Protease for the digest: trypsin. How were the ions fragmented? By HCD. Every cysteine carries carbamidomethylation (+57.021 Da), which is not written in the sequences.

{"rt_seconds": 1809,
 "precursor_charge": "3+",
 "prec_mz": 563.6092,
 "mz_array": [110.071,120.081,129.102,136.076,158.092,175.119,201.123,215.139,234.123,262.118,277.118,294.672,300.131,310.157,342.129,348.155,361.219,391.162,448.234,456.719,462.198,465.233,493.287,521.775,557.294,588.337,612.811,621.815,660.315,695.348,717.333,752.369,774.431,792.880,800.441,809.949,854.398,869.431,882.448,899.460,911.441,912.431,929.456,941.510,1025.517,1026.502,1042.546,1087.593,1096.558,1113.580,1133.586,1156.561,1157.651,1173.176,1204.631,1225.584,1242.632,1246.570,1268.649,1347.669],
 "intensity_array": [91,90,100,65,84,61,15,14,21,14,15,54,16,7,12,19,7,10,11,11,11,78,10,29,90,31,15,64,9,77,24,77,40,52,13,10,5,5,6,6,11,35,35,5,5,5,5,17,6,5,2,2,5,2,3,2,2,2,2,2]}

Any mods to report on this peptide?
No reportable modification.

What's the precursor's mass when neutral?
Computed: 1687.806 Da. Method: (m/z − 1.00728) × 3.

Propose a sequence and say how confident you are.
NANFEALPEDWRAR 99%

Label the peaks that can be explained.
y1+ 175.119; y4+ 588.337; y4++ 294.672; y7+ 929.456; y7++ 465.233; y8+ 1042.546; y8++ 521.775; y9+ 1113.580; y9++ 557.294; y10+ 1242.632; y10++ 621.815; y11++ 695.348; y12++ 752.369; b3+ 300.131; y7-H2O+ 911.441; y7-NH3+ 912.431; y7-NH3++ 456.719; y8-NH3+ 1025.517; y9-NH3+ 1096.558; y10-H2O++ 612.811; a2+ 158.092; NF-CO internal 234.123; NF internal 262.118; FE internal 277.118; PED internal 342.129; FEA internal 348.155; NFE internal 391.162; ANFE internal 462.198; imm(F) 120.081

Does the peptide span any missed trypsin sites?
The enzyme failed to cut after R12, giving a count of 1.

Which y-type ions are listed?
y1, y4, y7, y8, y9, y10, y11 and y12.

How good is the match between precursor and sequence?
Calculated m/z: 563.6095; error: -0.5 ppm.

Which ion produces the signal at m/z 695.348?
m/z 695.348, ion y11++, the last 11 residues (FEALPEDWRAR), charge 2+.